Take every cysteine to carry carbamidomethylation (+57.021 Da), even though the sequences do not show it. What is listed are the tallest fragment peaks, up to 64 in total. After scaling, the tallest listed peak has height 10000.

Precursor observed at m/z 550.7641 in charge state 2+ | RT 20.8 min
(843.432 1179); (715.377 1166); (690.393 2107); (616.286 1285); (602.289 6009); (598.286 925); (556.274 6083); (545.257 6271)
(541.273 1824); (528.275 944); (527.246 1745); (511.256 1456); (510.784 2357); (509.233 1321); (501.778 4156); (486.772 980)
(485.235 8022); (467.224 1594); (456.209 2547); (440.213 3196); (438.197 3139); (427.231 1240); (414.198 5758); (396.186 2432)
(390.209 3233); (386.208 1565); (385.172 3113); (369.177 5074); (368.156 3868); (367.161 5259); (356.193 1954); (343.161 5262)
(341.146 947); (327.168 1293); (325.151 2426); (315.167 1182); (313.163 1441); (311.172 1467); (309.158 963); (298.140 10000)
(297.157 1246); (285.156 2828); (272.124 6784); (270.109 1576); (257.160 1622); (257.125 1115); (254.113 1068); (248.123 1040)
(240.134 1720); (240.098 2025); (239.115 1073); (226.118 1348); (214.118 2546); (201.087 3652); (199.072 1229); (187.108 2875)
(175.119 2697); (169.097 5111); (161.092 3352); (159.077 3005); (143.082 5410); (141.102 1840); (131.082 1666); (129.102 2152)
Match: AAEAAAAPAESAA
Conf.: near certain
Not ruled out: none found
PTMs: none; Elemental formula: C45H73N13O19; Theoretical neutral mass: 1099.5146 Da; Precursor mass error: -0.8 ppm; Share of listed intensity explained: 51%; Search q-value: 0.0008; Source protein: Brain acid soluble protein 1 (BASP1, P80723); Protein's organism: Homo sapiens; Cleavage: one end was not made by the enzyme; Residues the ladder does not order: P8-E10
Assignments:
PAE internal: 298.140
b6: 485.235
b3: 272.124
y6: 545.257
b7: 556.274
b5: 414.198
b2: 143.082
b4: 343.161
APAE internal: 369.177
y2: 161.092
PAES internal: 385.172
AAAA internal: 285.156
PAESA internal: 456.209
AAA internal: 214.118
b5-H2O: 396.186
b4-H2O: 325.151
y6-H2O: 527.246
AAP internal: 240.134
b6-H2O: 467.224
AAAP internal: 311.172
a4: 315.167
b3-H2O: 254.113
y3: 248.123
a7: 528.275
y7-H2O: 598.286

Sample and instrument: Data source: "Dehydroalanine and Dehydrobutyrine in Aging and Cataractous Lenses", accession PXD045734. organism=Homo sapiens. Sample details: material: lens fiber cells; extract: urea-insoluble fraction. Digested with trypsin. Mass spectrometer Q Exactive, fragmentation HCD.